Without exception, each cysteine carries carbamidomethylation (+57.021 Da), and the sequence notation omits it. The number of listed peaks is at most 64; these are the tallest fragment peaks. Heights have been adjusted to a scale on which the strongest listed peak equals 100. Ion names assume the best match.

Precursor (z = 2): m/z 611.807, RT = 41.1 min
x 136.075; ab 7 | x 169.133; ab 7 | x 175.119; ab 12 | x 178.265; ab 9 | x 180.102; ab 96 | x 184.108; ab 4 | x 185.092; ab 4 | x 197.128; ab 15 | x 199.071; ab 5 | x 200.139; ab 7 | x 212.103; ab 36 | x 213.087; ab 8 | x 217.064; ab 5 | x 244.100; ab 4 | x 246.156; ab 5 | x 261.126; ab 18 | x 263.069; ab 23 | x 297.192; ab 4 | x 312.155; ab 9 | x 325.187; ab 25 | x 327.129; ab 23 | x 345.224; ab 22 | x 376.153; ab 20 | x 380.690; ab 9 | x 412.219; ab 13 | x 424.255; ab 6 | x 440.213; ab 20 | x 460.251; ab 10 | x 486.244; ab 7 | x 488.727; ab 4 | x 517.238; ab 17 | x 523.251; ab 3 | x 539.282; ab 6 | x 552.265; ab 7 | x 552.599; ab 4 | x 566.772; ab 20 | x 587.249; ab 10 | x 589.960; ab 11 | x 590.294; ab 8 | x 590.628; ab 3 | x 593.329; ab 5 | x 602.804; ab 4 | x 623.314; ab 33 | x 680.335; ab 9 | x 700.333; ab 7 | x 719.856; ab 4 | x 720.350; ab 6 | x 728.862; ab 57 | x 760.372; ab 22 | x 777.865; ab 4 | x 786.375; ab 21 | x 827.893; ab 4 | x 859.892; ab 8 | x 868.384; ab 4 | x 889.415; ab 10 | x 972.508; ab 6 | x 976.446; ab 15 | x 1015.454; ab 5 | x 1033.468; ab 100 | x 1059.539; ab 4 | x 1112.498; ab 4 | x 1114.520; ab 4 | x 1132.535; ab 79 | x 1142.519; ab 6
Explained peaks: imm Y 136.075, y1 175.119, precursor-H2O^2+ 602.804, y8 972.508, y9 1059.539
Best hit: YSNENLDLVR 0.90
Mods: none; Formula: C52H83N15O19; Calculated mass: 1221.5990 Da; Intensity explained: 4%; Bond coverage: 3 of 9; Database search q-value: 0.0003; Protein match: Lon protease homolog, mitochondrial (LONP1, A0A0A0MX20); Precursor neutral mass: 1221.599 Da
Probable co-eluting peptide: IM(+15.99)DPNIVGSEHYDVAR, 3+, precursor 611.29. Ions: y2 246.156, b2 261.126, y3 345.224, b3 376.153, y4 460.251, b5 587.249, y5 623.314, b6 700.333, y6 760.372, y7 889.415, y8 976.446, y9 1033.468, y10 1132.535

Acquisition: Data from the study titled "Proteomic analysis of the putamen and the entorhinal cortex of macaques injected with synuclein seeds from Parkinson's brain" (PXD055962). Sample conditions: organism: Papio (baboon). Protein digestion was performed with trypsin. MS/MS on Orbitrap Fusion Lumos, fragmentation by HCD.